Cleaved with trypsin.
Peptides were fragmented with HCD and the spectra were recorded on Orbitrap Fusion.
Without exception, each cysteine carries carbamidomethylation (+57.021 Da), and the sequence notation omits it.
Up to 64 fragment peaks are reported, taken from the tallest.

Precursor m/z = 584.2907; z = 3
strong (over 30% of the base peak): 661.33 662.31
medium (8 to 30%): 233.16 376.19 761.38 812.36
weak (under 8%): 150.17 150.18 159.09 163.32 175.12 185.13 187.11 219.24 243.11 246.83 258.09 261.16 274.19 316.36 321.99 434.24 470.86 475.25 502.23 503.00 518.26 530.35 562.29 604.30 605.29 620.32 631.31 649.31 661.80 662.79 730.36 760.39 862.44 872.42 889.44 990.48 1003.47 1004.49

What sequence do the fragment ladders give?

The precursor has m/z 584.2907 and charge 3+, which gives a neutral mass of 1749.850 Da.

We read the y series from the C-terminus, starting from water plus a proton (19.018):
y1 175.12: +156.10 = R
y2 274.19: +99.07 = V
y4 518.26: +244.07 = possibly D + E, or M(+15.99) + P
y5 605.29: +87.03 = S
y6 662.31: +57.02 = G
y7 761.38: +99.07 = V
y8 889.44: +128.06 = Q
y9 1003.47: +114.03 = N
MH+ exceeds the last y ion by 747.39, corresponding to a gap, left open

Start at 1.007 (a proton) and follow the b series from the N-terminus:
b2 261.16: +260.15 = possibly F + L/I
b3 376.19: +115.03 = D
b4 475.25: +99.06 = V
b5 562.29: +87.04 = S
b6 649.31: +87.02 = S
b? 990.48: +341.17 = a gap, left open

Across the two ladders, b 649.31 to the complement of y 1003.47: 99.08 = V

Result: <260.15>DVSSVNQVGS<244.07>VR, incomplete where a mass is shown.

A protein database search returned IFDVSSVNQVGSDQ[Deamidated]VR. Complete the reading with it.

260.15 = IF (calculated 260.152)
244.07 = DQ[Deamidated] (calculated 244.070)
Peptide mass: 1749.853 Da (calculated).

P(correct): 95%
Marked peaks: 175.12 y1; 187.11 internal VS; 233.16 a2; 243.11 internal NQ; 261.16 b2; 274.19 y2; 376.19 b3; 475.25 b4; 502.23 y9²⁺; 518.26 y4; 562.29 b5; 605.29 y5; 631.31 b6-H2O; 649.31 b6; 662.31 y6; 730.36 b7-H2O; 761.38 y7; 862.44 b8; 872.42 y8-NH3; 889.44 y8; 990.48 b9; 1003.47 y9